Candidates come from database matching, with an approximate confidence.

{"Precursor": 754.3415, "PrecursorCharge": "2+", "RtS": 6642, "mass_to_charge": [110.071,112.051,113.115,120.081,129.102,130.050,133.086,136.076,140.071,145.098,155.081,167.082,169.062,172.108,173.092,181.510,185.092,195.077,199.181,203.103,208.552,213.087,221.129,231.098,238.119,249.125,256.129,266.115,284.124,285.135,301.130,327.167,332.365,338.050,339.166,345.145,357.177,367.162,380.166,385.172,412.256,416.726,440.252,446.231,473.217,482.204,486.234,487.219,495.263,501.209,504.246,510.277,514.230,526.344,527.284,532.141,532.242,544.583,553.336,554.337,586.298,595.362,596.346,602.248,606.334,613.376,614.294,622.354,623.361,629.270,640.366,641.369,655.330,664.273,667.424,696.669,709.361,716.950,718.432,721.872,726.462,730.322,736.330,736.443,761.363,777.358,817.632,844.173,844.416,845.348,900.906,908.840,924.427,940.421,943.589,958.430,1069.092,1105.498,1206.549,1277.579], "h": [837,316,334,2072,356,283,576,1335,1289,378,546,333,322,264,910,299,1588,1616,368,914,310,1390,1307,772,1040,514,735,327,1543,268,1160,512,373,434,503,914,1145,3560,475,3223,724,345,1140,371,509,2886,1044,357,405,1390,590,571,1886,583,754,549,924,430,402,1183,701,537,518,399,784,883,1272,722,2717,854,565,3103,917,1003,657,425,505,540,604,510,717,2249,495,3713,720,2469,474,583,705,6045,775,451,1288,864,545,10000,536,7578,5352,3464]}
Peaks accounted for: 958.430 [y7]; 1105.498 [y8]; 845.348 [y6]; 1206.549 [y9]; 1277.579 [y10]; 385.172 [b4-H2O]; 482.204 [y3]; 730.322 [y5]; 120.081 [imm(F)]; 284.124 [b3-H2O]; 213.087 [b2-H2O]; 501.209 [int(DTFH)]; 136.076 [imm(Y)]; 221.129 [int(TF-CO)]; 301.130 [int(HY)]; 532.242 [b5-H2O]; 203.103 [a2]; 345.145 [y2]; 173.092 [int(TA)]; 940.421 [y7-H2O]; 629.270 [y4]; 110.071 [imm(H)]; 231.098 [b2]; 155.081 [int(TA-H2O)]; 249.125 [int(TF)]; 145.098 [int(TA-CO)]; 285.135 [int(FH)]
Best candidate: ETATFLDTFHYY
Certainty: 99%
Also possible: none
PTMs: none
Calculated mass: 1506.6667 Da
Explained intensity: 50%
Bonds covered: 9 of 11
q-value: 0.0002
Protein match: Diamine oxidase [copper-containing] (AOC1, P19801)
Position in protein: 393-404
Organism: Homo sapiens
Precursor neutral mass: 1506.668 Da
Order taken from the database: E1-T2

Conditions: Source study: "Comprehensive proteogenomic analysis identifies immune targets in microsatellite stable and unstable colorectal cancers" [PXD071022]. The sample derives from Homo sapiens. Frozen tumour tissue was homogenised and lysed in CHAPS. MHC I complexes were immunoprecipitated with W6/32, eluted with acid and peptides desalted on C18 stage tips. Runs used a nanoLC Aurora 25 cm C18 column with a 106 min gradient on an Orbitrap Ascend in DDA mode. Conditions of this sample: material: primary tumor tissue (colon); clinical group: colorectal adenocarcinoma; extract: HLA class I peptides (W6/32 immunoprecipitation). Enzyme field: none; sample not digested. Instrument used: Orbitrap Ascend.